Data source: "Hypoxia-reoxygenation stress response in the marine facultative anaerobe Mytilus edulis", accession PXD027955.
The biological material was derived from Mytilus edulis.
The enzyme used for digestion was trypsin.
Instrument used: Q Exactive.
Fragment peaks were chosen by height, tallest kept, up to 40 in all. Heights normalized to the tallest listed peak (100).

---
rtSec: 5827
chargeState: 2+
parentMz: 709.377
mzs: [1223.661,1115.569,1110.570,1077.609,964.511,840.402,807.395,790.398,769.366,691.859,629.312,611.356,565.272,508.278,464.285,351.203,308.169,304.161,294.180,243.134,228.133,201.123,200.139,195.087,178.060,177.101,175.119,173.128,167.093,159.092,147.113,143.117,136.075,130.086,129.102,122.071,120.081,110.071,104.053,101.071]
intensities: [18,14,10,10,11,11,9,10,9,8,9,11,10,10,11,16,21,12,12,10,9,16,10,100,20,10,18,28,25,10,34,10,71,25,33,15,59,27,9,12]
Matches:
- GHLQELEFIGFK 0.99
PTMs: none
Formula: C67H100N16O18
Calculated monoisotopic mass: 1416.7402 Da
Explained intensity: 59%
Bond coverage: 8 of 11
Source protein: Uncharacterized protein (MEDL_47423, A0A8S3TU63)
Protein positions: 252-263
Order not shown by the fragments: G1-H2, Q4-E5, L6-E7
Annotated peaks:
  101.071 Imm-Q
  110.071 Imm-H
  120.081 Imm-F
  129.102 y1-H2O
  130.086 y1-NH3
  147.113 y1
  167.093 a2
  195.087 b2
  243.134 EL internal
  294.180 y2
  308.169 b3
  351.203 y3
  464.285 y4
  565.272 b5
  611.356 y5
  807.395 b7
  964.511 y8-H2O
  1110.570 y9
  1223.661 y10